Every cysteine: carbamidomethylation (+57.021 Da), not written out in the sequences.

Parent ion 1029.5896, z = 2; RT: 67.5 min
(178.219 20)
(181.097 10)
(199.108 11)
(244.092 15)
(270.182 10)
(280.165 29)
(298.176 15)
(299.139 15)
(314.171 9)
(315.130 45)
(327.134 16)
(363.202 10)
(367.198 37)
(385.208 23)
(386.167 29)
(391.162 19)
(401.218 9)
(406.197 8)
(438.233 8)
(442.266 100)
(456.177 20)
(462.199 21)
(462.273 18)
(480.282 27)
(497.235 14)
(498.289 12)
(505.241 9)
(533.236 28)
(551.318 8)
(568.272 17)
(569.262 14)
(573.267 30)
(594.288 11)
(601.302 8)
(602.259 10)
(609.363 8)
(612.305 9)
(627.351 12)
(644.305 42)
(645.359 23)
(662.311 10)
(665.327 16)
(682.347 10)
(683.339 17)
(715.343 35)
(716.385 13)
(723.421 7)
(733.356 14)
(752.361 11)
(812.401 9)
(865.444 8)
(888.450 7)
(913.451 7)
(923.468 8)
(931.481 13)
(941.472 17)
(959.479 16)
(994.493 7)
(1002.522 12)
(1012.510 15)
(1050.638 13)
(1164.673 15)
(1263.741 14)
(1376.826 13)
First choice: YYELLLVNPIWLVPPTK (99%)
Mods: none | Monoisotopic mass: 2057.1601 Da | Share of listed intensity explained: 22% | Cleavages seen: 8 of 16 | Source protein: Chloride channel CLIC-like protein 1 (CLCC1, Q96S66) | Taxon: Homo sapiens | Precursor neutral mass: 2057.165 Da
Matched peaks: 442.266 [y4]; 1050.638 [y9]; 1164.673 [y10 +N]; 1263.741 [y11 +V]; 1376.826 [y12 +L]; 327.134 [b2 +YY]; 456.177 [b3 +E]; 569.262 [b4 +L]; 682.347 [b5 +L]; 299.139 [a2]; 406.197 [int. YEL]

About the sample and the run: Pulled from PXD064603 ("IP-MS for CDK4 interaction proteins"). The sample originates from Homo sapiens. Flag immunoprecipitation-mass spectrometry was used to find proteins that interact with CDK4, seeking deubiquitinases that control CDK4 stability. HEK-293T cells were transfected with Flag-tagged CDK4 or an empty Flag vector and the anti-Flag pull-downs were compared. Experimental condition: strain: HEK-293T; material: cells; genotype: Flag-CDK4 overexpression; treatment: anti-Flag immunoprecipitation; time: 48 h after transfection; extract: Flag M2-agarose pull-down, SDS-PAGE. Digest: trypsin. Precursors were fragmented using HCD; instrument: Orbitrap Fusion Lumos.